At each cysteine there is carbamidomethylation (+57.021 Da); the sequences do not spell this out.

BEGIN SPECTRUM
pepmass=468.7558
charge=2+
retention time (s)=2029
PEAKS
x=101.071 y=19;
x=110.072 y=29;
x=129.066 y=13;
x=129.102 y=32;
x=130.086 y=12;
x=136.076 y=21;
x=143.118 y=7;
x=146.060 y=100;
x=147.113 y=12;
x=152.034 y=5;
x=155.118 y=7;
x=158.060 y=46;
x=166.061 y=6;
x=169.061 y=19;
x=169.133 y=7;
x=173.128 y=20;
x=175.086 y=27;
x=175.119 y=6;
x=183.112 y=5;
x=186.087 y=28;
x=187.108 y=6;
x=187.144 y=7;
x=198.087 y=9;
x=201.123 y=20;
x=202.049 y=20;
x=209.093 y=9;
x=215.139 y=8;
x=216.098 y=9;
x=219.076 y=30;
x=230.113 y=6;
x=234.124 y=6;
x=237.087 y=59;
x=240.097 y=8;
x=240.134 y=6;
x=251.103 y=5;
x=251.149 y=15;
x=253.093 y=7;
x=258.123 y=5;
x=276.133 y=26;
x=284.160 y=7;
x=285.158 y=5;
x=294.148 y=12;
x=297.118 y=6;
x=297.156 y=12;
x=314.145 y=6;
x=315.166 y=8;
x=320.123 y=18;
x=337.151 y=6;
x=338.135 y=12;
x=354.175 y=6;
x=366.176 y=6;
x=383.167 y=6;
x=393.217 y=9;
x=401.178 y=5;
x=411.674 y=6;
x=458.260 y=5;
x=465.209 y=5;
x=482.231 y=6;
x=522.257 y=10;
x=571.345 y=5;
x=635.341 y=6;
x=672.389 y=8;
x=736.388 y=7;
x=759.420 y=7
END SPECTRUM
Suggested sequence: LSTLEVM[Oxidation]K
Confidence in the match: 90%
Lower-ranked matches: n/a
Modified residues: oxidation on M7 | Precursor mass error: -2.9 ppm | Cleavages seen: 6 of 7 | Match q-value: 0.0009 | Order taken from the database: L1-S2
Fragment ions:
- y1, 147.113
- y2, 294.148
- y3, 393.217
- y4, 522.257
- y5, 635.341
- y6, 736.388
- b2, 201.123
- y1-H2O, 129.102
- y1-NH3, 130.086
- y4-CH4SO, 458.260
- y5-CH4SO, 571.345
- y6-CH4SO, 672.389
- y7-CH4SO, 759.420
- b2-H2O, 183.112
- b3-H2O, 284.160
- a2, 173.128

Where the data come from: The sample was digested using trypsin. Note that the data were acquired on Q Exactive HF with HCD fragmentation.